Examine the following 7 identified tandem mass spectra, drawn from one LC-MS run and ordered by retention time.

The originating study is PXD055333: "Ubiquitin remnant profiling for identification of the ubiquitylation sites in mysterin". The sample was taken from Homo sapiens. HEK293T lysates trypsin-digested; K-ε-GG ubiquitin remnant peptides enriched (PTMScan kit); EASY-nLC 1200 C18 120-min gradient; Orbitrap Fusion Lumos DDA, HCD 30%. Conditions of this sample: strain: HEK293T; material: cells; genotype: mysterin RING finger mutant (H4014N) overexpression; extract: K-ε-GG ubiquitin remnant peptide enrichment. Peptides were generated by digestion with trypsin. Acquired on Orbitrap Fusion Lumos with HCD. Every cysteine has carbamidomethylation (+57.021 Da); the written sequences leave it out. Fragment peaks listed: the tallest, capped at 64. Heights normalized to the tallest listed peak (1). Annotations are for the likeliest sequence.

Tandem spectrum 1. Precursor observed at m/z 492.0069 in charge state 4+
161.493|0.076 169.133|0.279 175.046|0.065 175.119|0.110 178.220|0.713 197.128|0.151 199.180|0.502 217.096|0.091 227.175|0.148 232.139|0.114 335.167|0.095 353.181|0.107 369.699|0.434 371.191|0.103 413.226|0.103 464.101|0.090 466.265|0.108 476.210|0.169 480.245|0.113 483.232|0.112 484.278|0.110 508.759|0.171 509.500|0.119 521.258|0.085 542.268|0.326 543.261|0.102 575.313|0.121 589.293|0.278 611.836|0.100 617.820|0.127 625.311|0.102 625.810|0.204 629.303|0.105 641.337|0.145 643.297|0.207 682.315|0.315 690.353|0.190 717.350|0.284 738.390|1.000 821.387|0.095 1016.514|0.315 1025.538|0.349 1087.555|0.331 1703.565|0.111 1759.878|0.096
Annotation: {"y1": 175.12, "y6^2+": 369.70, "int PVSS": 371.19, "y3": 413.23, "int PVSSI": 484.28, "y4": 542.27, "y5": 641.34, "y6": 738.39, "y9": 1025.54}
Sequence: DGK(+114.04)EVTPVSSIPVETHR
Confidence: fairly confident
Mods: a diglycine remnant of ubiquitin on K3 | Calculated monoisotopic mass: 1963.9963 Da

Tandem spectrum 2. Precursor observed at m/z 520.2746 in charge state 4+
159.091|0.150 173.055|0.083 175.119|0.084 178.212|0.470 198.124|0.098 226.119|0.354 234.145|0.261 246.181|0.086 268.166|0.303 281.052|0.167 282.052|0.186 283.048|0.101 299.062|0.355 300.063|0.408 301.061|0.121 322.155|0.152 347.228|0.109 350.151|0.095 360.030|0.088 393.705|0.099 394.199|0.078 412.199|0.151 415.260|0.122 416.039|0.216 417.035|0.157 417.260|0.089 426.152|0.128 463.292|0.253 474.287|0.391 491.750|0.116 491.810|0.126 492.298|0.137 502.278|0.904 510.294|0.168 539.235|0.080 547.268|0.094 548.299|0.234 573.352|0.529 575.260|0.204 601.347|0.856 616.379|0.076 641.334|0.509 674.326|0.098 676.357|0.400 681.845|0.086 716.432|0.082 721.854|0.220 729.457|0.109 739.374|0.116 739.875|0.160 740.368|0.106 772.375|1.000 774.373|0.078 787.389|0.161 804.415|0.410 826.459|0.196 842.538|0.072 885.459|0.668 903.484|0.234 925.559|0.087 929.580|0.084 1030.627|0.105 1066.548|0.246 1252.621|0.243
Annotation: {"W immonium": 159.09, "y1": 175.12, "y5-NH3^2+": 394.20, "int PQW": 412.20, "y2": 417.26, "a4": 474.29, "b4": 502.28, "y3": 548.30, "a5": 573.35, "int PQWY": 575.26, "b5": 601.35, "y14^3+": 641.33, "int PQWYV": 674.33, "y4": 676.36, "y10^2+": 739.37, "y10^2+ iso1": 739.88, "y5-NH3": 787.39, "y5": 804.42, "b7": 826.46, "y6": 903.48, "y7": 1066.55, "y8": 1252.62}
Sequence: RPTFVPQWYVQQMK(+114.04)R
Confidence: confident
Mods: a diglycine remnant of ubiquitin on K14 | Calculated monoisotopic mass: 2077.0680 Da

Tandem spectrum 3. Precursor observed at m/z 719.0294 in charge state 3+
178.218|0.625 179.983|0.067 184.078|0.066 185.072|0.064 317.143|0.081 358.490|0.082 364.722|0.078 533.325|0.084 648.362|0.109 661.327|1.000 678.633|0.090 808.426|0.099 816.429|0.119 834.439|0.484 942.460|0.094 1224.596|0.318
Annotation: {"y5": 533.33, "y6": 648.36, "y12^2+": 661.33, "b6-H2O": 816.43, "b6": 834.44, "y8": 942.46, "y11": 1224.60}
Sequence: K(+114.04)YLDSIPPGQYMDSSLVK
Confidence: fairly confident
Mods: a diglycine remnant of ubiquitin on K1 | Calculated monoisotopic mass: 2154.0667 Da

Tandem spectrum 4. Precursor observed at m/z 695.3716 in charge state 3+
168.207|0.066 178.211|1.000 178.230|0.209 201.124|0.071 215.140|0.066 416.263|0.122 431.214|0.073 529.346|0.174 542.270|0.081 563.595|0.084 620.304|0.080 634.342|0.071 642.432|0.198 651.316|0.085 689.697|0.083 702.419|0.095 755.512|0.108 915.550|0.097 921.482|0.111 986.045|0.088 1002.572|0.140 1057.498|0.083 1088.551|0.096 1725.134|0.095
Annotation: {"y3": 416.26, "y4": 529.35, "y5": 642.43, "precursor-NH3^3+": 689.70, "y6": 755.51, "y7": 915.55, "y8": 1002.57}
Sequence: YK(+114.04)EHPEALSCLLLQLR
Confidence: fairly confident
Mods: a diglycine remnant of ubiquitin on K2 | Calculated monoisotopic mass: 2083.0884 Da

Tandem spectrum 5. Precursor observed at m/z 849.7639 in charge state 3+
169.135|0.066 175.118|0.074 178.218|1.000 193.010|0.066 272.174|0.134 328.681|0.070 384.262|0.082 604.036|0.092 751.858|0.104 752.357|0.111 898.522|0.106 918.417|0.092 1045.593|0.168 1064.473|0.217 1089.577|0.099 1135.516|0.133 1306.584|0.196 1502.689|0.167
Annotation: {"y1": 175.12, "y13^2+": 751.86, "y13^2+ iso1": 752.36, "b7": 898.52, "b8": 1045.59, "y8": 1064.47, "y9": 1135.52, "y11": 1306.58, "y13": 1502.69}
Sequence: K(+114.04)QFLPVAFPVGNAFSYYQSNR
Confidence: fairly confident
Mods: a diglycine remnant of ubiquitin on K1 | Calculated monoisotopic mass: 2546.2706 Da

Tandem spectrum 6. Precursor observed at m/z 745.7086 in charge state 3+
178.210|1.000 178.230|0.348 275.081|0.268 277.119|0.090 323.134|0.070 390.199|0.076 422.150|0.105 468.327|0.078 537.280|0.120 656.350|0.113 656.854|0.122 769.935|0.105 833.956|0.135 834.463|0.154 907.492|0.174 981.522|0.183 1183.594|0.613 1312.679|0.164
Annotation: {"b2": 275.08, "b3": 422.15, "y9^2+": 656.35, "y9^2+ iso1": 656.85, "y12^2+": 833.96, "y12^2+ iso1": 834.46, "y13^2+": 907.49, "y8": 1183.59}
Sequence: NCFFEIIKPFDK(+114.04)YIMR
Confidence: fairly confident
Mods: a diglycine remnant of ubiquitin on K12 | Calculated monoisotopic mass: 2234.1017 Da

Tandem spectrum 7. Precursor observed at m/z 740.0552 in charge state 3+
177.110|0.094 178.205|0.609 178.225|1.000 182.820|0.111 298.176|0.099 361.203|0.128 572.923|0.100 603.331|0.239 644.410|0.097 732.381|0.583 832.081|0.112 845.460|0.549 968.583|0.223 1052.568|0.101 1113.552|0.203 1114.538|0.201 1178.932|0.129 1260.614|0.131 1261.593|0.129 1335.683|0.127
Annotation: {"b3": 298.18, "y2": 361.20, "y3": 603.33, "y4": 732.38, "y5": 845.46, "b11": 1113.55, "b12": 1260.61, "y9": 1335.68}
Sequence: LPSSVAQTVDDFLLEK(+114.04)WR
Confidence: fairly confident
Mods: a diglycine remnant of ubiquitin on K16 | Calculated monoisotopic mass: 2217.1430 Da